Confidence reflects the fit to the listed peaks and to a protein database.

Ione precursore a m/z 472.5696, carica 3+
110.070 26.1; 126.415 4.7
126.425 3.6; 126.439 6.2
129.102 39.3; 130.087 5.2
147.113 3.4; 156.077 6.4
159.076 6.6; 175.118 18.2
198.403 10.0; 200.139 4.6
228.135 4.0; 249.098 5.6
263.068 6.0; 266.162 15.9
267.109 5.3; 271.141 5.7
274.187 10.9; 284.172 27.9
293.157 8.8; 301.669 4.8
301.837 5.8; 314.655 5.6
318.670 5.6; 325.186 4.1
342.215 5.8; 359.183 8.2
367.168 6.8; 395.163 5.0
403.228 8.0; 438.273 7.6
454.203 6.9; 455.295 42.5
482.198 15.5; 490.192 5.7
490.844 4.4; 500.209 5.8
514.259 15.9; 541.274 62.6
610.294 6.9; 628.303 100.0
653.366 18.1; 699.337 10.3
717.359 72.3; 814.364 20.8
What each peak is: 110.070 [Imm-H], 129.102 [y1-H2O], 130.087 [y1-NH3], 147.113 [y1], 159.076 [internal AS], 200.139 [internal NL-CO], 228.135 [internal NL], 249.098 [internal EH-H2O], 263.068 [internal M[Oxidation]D], 266.162 [y2-H2O], 267.109 [internal EH], 271.141 [y5^2], 284.172 [y2], 293.157 [b5-NH3^2], 301.669 [b5^2], 314.655 [y6^2], 325.186 [b3-NH3], 342.215 [b3], 359.183 [b6^2], 438.273 [b4-NH3], 455.295 [b4], 490.192 [internal NLM[Oxidation]D], 541.274 [y5], 610.294 [y6-H2O], 628.303 [y6], 699.337 [y7], 717.359 [b6], 814.364 [y8]
Likeliest peptide: KVNLM[Oxidation]DASGAEHK (0.99)
Mods: oxidation on M5; Molecular formula: C58H98N18O21S; Calculated monoisotopic mass: 1414.6875 Da; Precursor mass error: -0.3 ppm; Share of listed intensity explained: 77%; Bond coverage: 8 of 12; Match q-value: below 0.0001; From protein: CDC48 protein (SMACR_00109, A0A8S8ZNS3); Neutral mass: 1414.687 Da; Residues the ladder does not order: K1-N3, G9-E11

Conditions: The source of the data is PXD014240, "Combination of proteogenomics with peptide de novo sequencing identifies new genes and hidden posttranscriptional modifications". Sample source (organism): Sordaria macrospora. Experimental condition: strain: R19027 (wild type); genotype: wild type; genome: PRJNA391581; material: mycelium; time: 7 days; medium: BMM liquid medium; method: trypsin digestion, pH 8. The sample was digested using trypsin.